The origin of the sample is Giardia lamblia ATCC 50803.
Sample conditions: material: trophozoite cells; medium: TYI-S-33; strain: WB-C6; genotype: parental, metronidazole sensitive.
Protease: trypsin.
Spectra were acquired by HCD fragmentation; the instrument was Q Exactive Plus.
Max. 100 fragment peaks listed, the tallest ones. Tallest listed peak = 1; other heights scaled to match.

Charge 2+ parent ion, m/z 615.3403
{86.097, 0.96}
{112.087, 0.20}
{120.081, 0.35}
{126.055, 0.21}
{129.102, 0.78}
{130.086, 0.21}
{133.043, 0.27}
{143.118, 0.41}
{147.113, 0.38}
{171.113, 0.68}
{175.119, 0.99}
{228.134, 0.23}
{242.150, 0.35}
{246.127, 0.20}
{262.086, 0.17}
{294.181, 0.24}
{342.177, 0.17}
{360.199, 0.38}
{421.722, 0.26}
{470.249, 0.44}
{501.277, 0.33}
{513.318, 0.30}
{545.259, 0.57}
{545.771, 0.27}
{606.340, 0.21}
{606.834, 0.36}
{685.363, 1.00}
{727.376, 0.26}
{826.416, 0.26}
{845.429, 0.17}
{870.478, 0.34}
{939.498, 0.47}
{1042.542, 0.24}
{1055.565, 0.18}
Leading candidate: VAAFRPVENAR
Chance of being right: 95%
Modifications: none; Chemical formula: C54H88N18O15; Calculated monoisotopic mass: 1228.6677 Da; Matched intensity: 41%; Cleavages seen: 5 of 10; Protein: Branched-chain amino acid aminotransferase (GL50803_006184, E2RU99); Location: 73-83; Taxon: Giardia intestinalis; Stretches of unproven order: V1-A2, F4-R5, P6-E8, N9-A10
Labelled peaks: 175.12 (y1); 360.20 (y3); 685.36 (y6); 171.11 (b2); 242.15 (b3); 870.48 (b8); 1055.57 (b10); 1042.54 (y9-NH3); 143.12 (a2); 606.34 (prec-H2O(2+)); 112.09 (imm(R-NH3)); 120.08 (imm(F))